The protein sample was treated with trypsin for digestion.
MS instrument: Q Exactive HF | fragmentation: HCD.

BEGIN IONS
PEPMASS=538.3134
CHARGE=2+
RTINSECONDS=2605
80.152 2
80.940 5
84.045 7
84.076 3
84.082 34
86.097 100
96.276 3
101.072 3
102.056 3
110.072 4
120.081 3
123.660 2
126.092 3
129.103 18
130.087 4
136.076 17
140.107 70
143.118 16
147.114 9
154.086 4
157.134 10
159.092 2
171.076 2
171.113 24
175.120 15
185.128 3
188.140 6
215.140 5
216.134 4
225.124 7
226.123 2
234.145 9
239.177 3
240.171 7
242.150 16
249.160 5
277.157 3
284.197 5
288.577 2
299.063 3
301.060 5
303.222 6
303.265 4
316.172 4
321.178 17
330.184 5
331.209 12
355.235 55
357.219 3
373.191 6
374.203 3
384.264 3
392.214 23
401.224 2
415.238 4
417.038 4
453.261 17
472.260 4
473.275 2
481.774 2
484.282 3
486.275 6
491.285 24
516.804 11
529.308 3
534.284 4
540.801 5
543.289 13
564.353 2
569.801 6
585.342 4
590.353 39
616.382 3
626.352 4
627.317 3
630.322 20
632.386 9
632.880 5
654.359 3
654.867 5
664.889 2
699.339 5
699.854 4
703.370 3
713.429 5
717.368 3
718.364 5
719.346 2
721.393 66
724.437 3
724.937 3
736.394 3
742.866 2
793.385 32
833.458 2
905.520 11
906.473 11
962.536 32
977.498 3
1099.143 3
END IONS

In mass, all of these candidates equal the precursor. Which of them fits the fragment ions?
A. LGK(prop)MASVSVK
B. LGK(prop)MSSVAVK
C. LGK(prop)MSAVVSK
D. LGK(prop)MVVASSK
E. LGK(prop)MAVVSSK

Answer: D (LGK(prop)MVVASSK). Matched b and y fragment ions: 10 for A, 10 for B, 11 for C, 15 for D and 12 for E.

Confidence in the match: very likely
Annotated peaks:
ion	m/z
y1	147.114
y2	234.145
y3	321.178
y4	392.214
y5	491.285
y6	590.353
y7	721.393
y8	905.520
y8^2+	453.261
y9	962.536
y9^2+	481.774
b2	171.113
b3	355.235
b4	486.275
b5	585.342
y1-18	129.103
y1-17	130.087
y2-18	216.134
y4-18	374.203
y5-18	473.275
a2	143.118
precursor-18^2+	529.308
internal GK(prop)	242.150
internal K(prop)M	316.172
internal MVV	330.184
internal GK(prop)M	373.191
internal MVVA	401.224
internal K(prop)MV	415.238
internal GK(prop)MV	472.260
imm. K-17	84.082
imm. L/I	86.097